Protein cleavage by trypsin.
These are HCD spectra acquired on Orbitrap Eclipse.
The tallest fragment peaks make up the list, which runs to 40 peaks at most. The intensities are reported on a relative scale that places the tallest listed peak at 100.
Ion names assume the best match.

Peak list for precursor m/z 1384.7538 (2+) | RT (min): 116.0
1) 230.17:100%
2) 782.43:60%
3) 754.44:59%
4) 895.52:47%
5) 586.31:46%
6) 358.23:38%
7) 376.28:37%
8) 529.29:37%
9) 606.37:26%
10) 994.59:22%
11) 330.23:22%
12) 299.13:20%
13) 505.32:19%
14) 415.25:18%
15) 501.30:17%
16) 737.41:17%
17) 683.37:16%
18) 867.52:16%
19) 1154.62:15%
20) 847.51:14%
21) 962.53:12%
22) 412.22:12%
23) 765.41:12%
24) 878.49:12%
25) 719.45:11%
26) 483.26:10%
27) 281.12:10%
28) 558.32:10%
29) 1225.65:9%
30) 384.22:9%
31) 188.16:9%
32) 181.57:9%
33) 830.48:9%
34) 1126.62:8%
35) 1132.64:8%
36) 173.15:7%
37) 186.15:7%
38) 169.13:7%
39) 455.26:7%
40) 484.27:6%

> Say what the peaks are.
{"whole tag": 230.17, "internal PSN-H2O": 281.12, "internal PSN": 299.13, "a1": 330.23, "b1": 358.23, "y1": 376.28, "internal PSNI": 412.22, "b2": 415.25, "internal PSNIA": 483.26, "a3": 501.30, "y2": 505.32, "b3": 529.29, "a4": 558.32, "b4": 586.31, "y3": 606.37, "b5": 683.37, "y4": 719.45, "a6": 754.44, "b6-NH3": 765.41, "b6": 782.43, "y5-NH3": 830.48, "y5": 847.51, "a7": 867.52, "b7-NH3": 878.49, "b7": 895.52, "y6": 962.53, "b8": 994.59, "a9": 1126.62, "y8": 1132.64, "b9": 1154.62, "b10": 1225.65}

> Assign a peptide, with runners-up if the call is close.
[+229.1629]-QGNGPVLVC[+57.0215]APSNIAVDQLTEK[+229.1629]
How sure: very high
Close rivals: -

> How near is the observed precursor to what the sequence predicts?
The expected m/z is 1384.7545, making the error -0.5 ppm.

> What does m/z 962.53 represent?
Ion y6 is the peak at m/z 962.53: the last 6 residues (DQLTEK), charge 1+.